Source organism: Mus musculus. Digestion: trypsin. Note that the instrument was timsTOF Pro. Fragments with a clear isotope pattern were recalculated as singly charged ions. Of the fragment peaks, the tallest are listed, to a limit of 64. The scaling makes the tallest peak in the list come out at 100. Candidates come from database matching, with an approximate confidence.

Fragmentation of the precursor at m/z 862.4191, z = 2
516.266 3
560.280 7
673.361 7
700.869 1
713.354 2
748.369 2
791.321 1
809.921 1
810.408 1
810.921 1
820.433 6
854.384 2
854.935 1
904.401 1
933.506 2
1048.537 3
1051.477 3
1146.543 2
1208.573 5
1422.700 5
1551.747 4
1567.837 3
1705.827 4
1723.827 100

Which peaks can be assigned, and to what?
560.280 is y5, 673.361 is y6, 820.433 is y7, 933.506 is y8, 1048.537 is y9, 1208.573 is y10, 1422.700 is y11, 1551.747 is y12, 516.266 is b4, 791.321 is b6, 904.401 is b7, 1051.477 is b8, 1146.543 is b9-H2O, 1723.827 is parent

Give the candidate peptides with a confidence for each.
TAEK[hydroxyisobutyryl]C[Carbamidomethyl]DLFIQEGAR (90%)

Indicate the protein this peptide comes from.
Cytokine-like nuclear factor N-PAC (Glyr1, D3YYT1), residues 298 to 311.

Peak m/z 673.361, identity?
You are looking at y6 at m/z 673.361, which corresponds to the last 6 residues (IQEGAR), charge 1+.

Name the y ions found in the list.
y5, y6, y7, y8, y9, y10, y11 and y12.